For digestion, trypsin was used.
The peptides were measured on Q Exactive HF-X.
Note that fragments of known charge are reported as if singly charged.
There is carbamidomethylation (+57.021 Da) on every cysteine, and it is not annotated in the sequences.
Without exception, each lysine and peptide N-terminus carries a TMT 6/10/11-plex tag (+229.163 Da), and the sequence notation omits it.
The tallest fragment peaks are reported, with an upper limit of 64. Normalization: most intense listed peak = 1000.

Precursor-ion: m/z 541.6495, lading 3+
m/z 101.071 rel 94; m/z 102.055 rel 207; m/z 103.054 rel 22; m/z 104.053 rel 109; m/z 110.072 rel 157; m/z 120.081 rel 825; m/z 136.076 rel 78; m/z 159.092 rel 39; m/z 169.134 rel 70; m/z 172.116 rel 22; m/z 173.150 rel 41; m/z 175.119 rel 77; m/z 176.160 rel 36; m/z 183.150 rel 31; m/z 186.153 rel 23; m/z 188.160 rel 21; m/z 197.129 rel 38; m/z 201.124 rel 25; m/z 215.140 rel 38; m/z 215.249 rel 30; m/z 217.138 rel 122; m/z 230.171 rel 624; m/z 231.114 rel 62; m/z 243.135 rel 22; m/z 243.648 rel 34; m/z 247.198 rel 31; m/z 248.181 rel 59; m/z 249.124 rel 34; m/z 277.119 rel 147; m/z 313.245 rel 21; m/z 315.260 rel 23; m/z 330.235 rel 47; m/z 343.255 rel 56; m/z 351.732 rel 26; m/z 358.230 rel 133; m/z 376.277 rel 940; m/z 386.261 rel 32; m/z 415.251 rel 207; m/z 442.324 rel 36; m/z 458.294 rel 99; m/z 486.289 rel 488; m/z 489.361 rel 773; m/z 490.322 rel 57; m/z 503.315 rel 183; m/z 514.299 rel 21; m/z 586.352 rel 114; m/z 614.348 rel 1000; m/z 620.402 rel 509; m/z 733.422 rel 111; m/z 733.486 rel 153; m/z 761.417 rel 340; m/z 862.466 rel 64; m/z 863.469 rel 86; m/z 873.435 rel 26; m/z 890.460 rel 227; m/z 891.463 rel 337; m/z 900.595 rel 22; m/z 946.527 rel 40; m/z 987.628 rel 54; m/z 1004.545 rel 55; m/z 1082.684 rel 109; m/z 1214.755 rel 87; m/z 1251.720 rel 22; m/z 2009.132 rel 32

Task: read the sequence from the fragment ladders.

Charge 3+ and m/z 541.6495 put the neutral mass of the precursor at 1621.927 Da.

In the y series, reading runs from the C-terminus and begins at water plus a proton (19.018):
y1 376.277: +357.259 = K(+229.16)
y2 489.361: +113.084 = L/I
y3 620.402: +131.041 = M
y4 733.486: +113.084 = L/I
Remainder from the last y ion to MH+: 889.45 = a gap, left open

b ladder, starting at 1.007 for a proton, read from the N-terminus:
b1 358.230: +357.223 = Q with the terminal +229.16
b2 415.251: +57.021 = G
b3 486.289: +71.038 = A
b4 614.348: +128.059 = Q
b5 761.417: +147.069 = F
b6 890.460: +129.043 = E

Result: QGAQFEIMLK, 1621.927 Da (calculated). Note that the steps do not separate L from I.

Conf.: almost certain, 99%
Peak assignments:
imm. Q: 101.071
imm. E: 102.055
imm. M: 104.053
imm. F: 120.081
int EI-CO: 215.140
cleaved tag: 230.171
int EI: 243.135
int FE-CO: 249.124
int FE: 277.119
a1: 330.235
b1: 358.230
y1: 376.277
b2: 415.251
a3: 458.294
b3: 486.289
y2: 489.361
a4: 586.352
b4: 614.348
y3: 620.402
a5: 733.422
y4: 733.486
b5: 761.417
a6: 862.466
b6-NH3: 873.435
b6: 890.460